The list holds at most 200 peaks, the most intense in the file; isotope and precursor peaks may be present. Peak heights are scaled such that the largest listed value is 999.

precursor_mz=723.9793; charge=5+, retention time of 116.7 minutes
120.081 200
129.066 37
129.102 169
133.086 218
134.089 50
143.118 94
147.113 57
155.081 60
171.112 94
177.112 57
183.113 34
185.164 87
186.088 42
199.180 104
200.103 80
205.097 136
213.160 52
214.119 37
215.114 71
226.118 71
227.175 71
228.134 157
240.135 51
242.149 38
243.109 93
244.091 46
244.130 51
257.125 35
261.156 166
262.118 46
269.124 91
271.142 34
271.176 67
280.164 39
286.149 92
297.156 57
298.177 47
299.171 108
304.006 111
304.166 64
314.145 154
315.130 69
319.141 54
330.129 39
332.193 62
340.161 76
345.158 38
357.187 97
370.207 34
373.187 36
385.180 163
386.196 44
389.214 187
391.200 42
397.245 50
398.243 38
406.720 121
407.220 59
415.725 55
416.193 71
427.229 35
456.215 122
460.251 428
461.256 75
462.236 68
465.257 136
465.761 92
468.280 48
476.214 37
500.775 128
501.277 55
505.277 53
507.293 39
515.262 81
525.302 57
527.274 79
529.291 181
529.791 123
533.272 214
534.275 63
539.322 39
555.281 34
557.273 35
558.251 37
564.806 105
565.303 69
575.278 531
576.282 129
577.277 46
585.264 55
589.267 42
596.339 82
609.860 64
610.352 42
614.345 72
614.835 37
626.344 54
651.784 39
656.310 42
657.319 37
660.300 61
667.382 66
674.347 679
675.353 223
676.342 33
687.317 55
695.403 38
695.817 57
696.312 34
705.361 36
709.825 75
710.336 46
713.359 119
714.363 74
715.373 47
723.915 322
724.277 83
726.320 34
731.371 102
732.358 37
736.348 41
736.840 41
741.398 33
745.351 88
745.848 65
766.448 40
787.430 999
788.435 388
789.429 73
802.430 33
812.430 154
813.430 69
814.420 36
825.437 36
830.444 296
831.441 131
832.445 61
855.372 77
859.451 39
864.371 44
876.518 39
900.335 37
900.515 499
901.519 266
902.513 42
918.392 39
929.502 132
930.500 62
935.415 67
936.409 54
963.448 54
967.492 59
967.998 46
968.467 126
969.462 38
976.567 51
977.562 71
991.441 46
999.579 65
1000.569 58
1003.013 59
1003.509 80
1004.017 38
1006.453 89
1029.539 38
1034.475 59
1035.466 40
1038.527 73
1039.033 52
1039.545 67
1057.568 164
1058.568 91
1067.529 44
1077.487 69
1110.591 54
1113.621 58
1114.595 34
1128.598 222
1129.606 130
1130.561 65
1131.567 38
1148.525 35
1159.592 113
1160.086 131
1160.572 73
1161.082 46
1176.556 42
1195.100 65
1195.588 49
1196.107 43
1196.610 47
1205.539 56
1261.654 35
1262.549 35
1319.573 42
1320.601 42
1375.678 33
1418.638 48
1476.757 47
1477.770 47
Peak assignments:
147.11 → y1 +K
261.16 → y2 +N
332.19 → y3 +A
389.21 → y4 +G
460.25 → y5 +A
575.28 → y6 +D
674.35 → y7 +V
787.43 → y8 +L
900.52 → y9 +I
999.58 → y10 +V
1113.62 → y11 +N
1476.76 → y14 +TDF
967.49 → y18++
1003.01 → y19++ +A
1038.53 → y20++ +A
1159.59 → y24++
1195.10 → y25++ +A
205.10 → b2 +FG
304.17 → b3 +V
391.20 → b4 +S
462.24 → b5 +A
533.27 → b6 +A
731.37 → b8 +PT
830.44 → b9 +V
929.50 → b10 +V
1057.57 → b12 +AG
1128.60 → b13 +A
129.10 → y1-H2O
244.13 → y2-NH3
557.27 → y6-H2O
558.25 → y6-NH3
373.19 → b4-H2O
515.26 → b6-H2O
713.36 → b8-H2O
812.43 → b9-H2O
1110.59 → b13-H2O
505.28 → a6
901.52 → a10
129.07 → int. AG
143.12 → int. VA-CO
171.11 → int. VA
185.16 → int. VI-CO
186.09 → int. AN
199.18 → int. IL-CO
200.10 → int. AGA
213.16 → int. VI
214.12 → int. NV
227.18 → int. IL
228.13 → int. VAG
240.14 → int. AAP
242.15 → int. AVA
243.11 → int. GAN
244.09 → int. DAG
257.13 → int. GGAA
262.12 → int. FN
271.14 → int. GAAA
280.16 → int. PTV-H2O
298.18 → int. PTV
299.17 → int. VAGA
314.15 → int. AGAN
315.13 → int. DAGA
330.13 → int. AEE
397.25 → int. PTVV
468.28 → int. PTVVA
476.21 → int. DFNV
525.30 → int. PTVVAG
120.08 → imm F
461.26 → y5 isotope
534.28 → b6 isotope
576.28 → y6 isotope
675.35 → y7 isotope
714.36 → b8-H2O isotope
788.44 → y8 isotope
813.43 → b9-H2O isotope
831.44 → b9 isotope
832.45 → b9 2nd isotope
930.50 → b10 isotope
968.00 → y18++ isotope
1003.51 → y19++ isotope
1004.02 → y19++ 2nd isotope
1039.03 → y20++ isotope
1058.57 → b12 isotope
1129.61 → b13 isotope
1160.09 → y24++ isotope
1477.77 → y14 isotope
Top hit: FGVSAAPTVVAGAVAGGGAAAAEEKTDFNVILVDAGANK (prob. 0.99)
Modifications: none
Mass error: +0.6 ppm
Cleavages seen: 27 of 38
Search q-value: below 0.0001
Protein's organism: Helicobacter cinaedi

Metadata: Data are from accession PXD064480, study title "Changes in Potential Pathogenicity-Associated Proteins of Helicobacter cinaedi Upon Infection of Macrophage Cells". Sample organism: Helicobacter cinaedi CCUG 18818 = ATCC BAA-847. Bacterial cells lysed in SDS/urea, reduced with DTT, alkylated with iodoacetamide, trypsin digested, StageTip desalted; nanoLC on 50 cm C18 column, Q Exactive HF-X DDA top-15 HCD; Mascot and X! Tandem search. Recorded for this sample: strain: ATCC BAA-847. Cleavage enzyme: trypsin.